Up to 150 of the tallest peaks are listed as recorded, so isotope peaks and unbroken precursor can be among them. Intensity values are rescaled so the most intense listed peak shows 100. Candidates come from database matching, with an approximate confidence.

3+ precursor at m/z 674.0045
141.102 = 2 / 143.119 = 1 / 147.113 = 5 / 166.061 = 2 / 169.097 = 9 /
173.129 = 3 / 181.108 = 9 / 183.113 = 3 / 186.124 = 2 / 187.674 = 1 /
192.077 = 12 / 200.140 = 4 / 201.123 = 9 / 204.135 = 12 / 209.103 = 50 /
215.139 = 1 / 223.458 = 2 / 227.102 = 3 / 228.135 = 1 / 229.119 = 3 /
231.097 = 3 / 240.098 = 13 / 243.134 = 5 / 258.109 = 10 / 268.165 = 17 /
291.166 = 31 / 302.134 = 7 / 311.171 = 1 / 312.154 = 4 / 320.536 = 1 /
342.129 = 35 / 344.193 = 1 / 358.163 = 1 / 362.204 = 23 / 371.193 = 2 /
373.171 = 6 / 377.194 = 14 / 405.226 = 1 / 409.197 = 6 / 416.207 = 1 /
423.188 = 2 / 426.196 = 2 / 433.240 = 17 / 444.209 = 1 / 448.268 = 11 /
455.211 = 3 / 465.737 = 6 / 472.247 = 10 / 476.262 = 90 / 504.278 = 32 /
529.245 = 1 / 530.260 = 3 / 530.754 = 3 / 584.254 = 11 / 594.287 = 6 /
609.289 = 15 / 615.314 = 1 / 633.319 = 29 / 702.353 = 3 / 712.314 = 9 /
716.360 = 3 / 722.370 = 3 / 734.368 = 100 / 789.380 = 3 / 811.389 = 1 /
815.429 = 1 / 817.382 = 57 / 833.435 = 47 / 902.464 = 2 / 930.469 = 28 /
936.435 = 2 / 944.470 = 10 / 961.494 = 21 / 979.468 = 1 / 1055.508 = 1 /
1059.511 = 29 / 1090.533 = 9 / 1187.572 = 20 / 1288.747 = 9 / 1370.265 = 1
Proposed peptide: AHPAVPEDLEQVTEAAASGK
P(correct): 99%
Modifications: none
Theoretical neutral mass: 2018.9909 Da
Error: +0.4 ppm
Explained intensity: 94%
Bonds covered: 16 of 19
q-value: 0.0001
From protein: Uridylate kinase (pyrH, A0A060HNM3)
Residues: 93-112
Observed mass: 2018.992 Da
Residues the ladder does not order: A1-H2, P3-A4, P6-E7
Assignments: 734.368 = y8+ | 476.262 = b5+ | 817.382 = b8+ | 209.103 = b2+ | 833.435 = y9+ | 342.129 = internal PED | 504.278 = y6+ | 291.166 = y3+ | 633.319 = y7+ | 1059.511 = b10+ | 930.469 = b9+ | 362.204 = y4+ | 961.494 = y10+ | 1187.572 = b11+ | 268.165 = internal PAV | 433.240 = y5+ | 609.289 = internal PAVPED | 377.194 = b4+ | 240.098 = internal EQ-H2O | 204.135 = y2+ | 448.268 = a5+ | 584.254 = internal PEDLE | 472.247 = y10-H2O++ | 944.470 = y10-NH3+ | 258.109 = internal EQ | 181.108 = a2+ | 712.314 = internal PEDLEQ | 1090.533 = y11+ | 201.123 = internal VT | 169.097 = internal PA | 302.134 = internal TEA | 373.171 = internal TEAA | 409.197 = b8++ | 465.737 = b9++ | 594.287 = b11++ | 147.113 = y1+ | 243.134 = internal LE | 200.140 = internal QV-CO | 231.097 = internal TE | 455.211 = internal PEDL | 229.119 = internal DL | 183.113 = internal VT-H2O | 716.360 = y8-H2O+ | 702.353 = b7+ | 530.260 = b10++ | 227.102 = internal PE | 173.129 = internal VT-CO | 371.193 = internal LEQ | 186.124 = y2-H2O+ | 141.102 = internal PA-CO | 215.139 = internal LE-CO | 815.429 = y9-H2O+ | 344.193 = y4-H2O+ | 615.314 = y7-H2O+ | 358.163 = internal EDL | 405.226 = internal HPAV | 228.135 = internal QV

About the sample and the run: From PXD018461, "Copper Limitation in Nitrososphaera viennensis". The specimen is from Nitrososphaera viennensis EN76. Recorded for this sample: strain: EN76; material: cells; treatment: copper limitation (TETA chelator); time: 13 days; extract: TRIzol protein extract. enzyme=trypsin. Measured on Q Exactive Plus. Fragments with a clear isotope pattern were recalculated as singly charged ions.